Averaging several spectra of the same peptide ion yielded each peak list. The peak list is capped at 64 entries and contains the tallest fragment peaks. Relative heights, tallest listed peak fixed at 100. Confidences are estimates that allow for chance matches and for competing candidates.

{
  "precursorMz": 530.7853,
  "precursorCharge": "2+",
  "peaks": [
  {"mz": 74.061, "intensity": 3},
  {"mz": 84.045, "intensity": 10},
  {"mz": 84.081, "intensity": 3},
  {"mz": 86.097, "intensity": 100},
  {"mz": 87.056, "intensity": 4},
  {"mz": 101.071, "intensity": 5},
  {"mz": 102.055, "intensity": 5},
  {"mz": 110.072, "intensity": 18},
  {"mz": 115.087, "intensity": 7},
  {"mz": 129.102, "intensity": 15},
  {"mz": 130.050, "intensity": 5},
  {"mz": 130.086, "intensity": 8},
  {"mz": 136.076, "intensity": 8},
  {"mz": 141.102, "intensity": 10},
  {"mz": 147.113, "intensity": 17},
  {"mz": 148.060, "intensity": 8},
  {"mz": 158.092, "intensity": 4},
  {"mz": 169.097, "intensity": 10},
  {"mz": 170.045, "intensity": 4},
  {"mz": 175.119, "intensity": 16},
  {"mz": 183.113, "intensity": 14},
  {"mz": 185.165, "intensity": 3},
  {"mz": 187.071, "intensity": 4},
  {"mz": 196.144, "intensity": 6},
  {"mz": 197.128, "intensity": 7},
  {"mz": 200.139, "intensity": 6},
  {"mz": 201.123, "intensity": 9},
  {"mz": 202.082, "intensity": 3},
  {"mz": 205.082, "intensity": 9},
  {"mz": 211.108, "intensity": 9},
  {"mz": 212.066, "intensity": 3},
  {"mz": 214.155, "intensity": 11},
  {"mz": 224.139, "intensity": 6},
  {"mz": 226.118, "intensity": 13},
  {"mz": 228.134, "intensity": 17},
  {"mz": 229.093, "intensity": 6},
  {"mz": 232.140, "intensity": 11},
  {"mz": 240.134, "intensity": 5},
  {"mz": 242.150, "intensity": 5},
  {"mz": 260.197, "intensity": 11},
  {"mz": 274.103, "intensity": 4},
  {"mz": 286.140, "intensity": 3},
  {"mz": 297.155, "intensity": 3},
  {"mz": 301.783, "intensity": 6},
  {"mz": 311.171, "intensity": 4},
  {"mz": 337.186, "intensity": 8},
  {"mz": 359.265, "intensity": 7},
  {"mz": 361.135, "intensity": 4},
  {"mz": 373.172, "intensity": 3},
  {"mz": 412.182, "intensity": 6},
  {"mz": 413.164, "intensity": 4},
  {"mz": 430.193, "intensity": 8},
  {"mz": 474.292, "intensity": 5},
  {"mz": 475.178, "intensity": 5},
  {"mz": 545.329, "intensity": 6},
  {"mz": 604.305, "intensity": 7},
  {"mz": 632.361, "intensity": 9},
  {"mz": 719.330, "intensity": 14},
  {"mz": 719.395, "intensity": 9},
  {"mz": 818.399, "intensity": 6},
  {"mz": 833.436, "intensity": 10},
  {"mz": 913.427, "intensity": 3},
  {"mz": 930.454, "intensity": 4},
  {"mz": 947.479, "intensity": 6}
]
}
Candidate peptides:
1. INNSSADVLK (confident, 99%)
Elemental formula: C44H77N13O17 | Matched intensity: 50% | Taxon: Escherichia coli | Residues the ladder does not order: none
Identified fragments: imm(L/I) = 86.097, b2 = 228.134, y1 = 147.113, y1-H2O = 129.102, y2 = 260.197, y8 = 833.436, y6 = 632.361, b2-NH3 = 211.108, y7 = 719.395, y1-NH3 = 130.086, y3 = 359.265, a2 = 200.139, y5 = 545.329, y9 = 947.479, internal-NN = 229.093, b4-NH3 = 412.182, y4 = 474.292, internal-AD = 187.071, internal-SAD = 274.103, imm(N) = 87.056, internal-SSAD = 361.135, y9-NH3 = 930.454, imm(K-NH3) = 84.081, internal-NS = 202.082, internal-ADV = 286.140, internal-SADV = 373.172

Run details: Organism of origin: Escherichia coli. Precursor fragmentation: HCD.